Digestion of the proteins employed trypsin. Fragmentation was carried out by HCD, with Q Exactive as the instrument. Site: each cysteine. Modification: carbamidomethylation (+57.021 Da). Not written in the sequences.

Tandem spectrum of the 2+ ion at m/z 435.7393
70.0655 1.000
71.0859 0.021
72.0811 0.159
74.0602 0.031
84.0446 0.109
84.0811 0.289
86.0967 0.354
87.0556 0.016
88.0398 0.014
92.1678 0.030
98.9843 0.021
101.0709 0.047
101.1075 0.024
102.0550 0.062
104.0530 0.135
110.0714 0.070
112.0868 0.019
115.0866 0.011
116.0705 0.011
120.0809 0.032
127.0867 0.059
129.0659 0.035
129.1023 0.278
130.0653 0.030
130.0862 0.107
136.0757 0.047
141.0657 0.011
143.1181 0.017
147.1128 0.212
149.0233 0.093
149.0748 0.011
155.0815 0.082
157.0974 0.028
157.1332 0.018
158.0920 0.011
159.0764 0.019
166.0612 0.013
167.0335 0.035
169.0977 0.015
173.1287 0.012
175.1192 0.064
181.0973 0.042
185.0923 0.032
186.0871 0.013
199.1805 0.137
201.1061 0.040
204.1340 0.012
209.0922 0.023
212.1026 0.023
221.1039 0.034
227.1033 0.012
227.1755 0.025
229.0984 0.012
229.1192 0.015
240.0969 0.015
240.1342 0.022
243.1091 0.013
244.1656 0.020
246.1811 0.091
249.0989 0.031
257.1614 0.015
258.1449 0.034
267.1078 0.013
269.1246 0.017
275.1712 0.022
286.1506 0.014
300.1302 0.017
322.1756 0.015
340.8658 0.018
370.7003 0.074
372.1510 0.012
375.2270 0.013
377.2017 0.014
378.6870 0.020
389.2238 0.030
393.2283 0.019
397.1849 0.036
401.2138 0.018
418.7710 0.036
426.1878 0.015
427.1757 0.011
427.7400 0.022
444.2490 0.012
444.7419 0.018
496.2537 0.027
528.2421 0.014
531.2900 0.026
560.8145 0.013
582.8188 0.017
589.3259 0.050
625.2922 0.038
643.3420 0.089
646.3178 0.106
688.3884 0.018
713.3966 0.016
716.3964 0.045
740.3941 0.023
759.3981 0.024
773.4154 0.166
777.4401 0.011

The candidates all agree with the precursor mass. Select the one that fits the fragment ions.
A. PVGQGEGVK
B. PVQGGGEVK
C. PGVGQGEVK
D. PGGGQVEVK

Choice D, PGGGQVEVK.

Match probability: 0.99
Ions assigned:
  147.1128 y1
  246.1811 y2
  375.2270 y3
  716.3964 y7
  773.4154 y8
  155.0815 b2
  212.1026 b3
  269.1246 b4
  397.1849 b5
  496.2537 b6
  625.2922 b7
  129.1023 y1-H2O
  130.0862 y1-NH3
  127.0867 a2
  243.1091 internal GGQ
  300.1302 internal GGGQ
  70.0655 immonium P
  72.0811 immonium V
  84.0446 immonium E-H2O
  84.0811 immonium K-NH3
  101.0709 immonium Q
  101.1075 immonium K
  102.0550 immonium E